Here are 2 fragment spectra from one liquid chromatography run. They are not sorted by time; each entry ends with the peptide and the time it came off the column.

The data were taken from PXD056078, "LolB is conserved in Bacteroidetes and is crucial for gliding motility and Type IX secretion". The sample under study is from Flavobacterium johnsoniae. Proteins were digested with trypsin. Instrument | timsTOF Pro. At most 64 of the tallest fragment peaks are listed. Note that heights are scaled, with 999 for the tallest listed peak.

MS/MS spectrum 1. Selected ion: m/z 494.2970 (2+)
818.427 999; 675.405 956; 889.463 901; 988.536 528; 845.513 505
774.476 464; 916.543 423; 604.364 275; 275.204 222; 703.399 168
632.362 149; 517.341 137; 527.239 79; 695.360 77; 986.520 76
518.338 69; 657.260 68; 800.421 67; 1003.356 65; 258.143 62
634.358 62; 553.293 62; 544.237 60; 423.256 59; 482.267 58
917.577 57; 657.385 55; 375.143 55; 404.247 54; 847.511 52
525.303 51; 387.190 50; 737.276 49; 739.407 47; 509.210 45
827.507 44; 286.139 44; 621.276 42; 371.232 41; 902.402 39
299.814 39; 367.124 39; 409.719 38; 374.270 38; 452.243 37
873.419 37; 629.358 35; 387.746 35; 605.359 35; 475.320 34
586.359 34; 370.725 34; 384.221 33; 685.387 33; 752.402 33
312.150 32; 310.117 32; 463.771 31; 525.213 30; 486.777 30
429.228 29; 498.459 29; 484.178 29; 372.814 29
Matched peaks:
y6	675.405
y8	845.513
y7	774.476
y9	916.543
y5	604.364
y2	275.204
b8-18	695.360
y8^2	423.256
y6-18	657.385
y8-18	827.507
y3	374.270
y7^2	387.746
y4	475.320
y5-18	586.359
b5	384.221
Hits:
1. AAAVAETVKK - 0.99
Probable second peptide in the scan: VADADIEKK/2 at m/z 494.77, with b3 286.139, y3 404.247, y5 632.362, y6 703.399, y7 818.427, y8 889.463
RT (min): 10.0

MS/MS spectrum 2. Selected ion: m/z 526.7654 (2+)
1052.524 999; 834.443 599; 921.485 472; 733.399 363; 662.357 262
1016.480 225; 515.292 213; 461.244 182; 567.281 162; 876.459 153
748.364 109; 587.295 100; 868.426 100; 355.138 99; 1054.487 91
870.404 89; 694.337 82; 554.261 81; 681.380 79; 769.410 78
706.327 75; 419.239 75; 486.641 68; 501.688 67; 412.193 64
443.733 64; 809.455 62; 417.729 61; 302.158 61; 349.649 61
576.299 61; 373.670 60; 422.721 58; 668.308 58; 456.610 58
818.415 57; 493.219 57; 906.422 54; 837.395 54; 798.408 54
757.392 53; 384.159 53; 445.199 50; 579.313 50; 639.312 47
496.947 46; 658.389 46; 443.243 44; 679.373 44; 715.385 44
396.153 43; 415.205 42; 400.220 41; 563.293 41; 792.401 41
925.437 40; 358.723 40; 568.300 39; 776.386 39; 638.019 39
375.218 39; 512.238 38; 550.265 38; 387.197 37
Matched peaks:
p	1052.524
y7	834.443
y8	921.485
y6	733.399
y5	662.357
y4	515.292
y8^2	461.244
b6	694.337
y7^2	417.729
b8	906.422
b8-17^2	445.199
y6-18	715.385
b7-18^2	387.197
Hits:
1. MSTAFRPDK - 0.99
RT (min): 15.7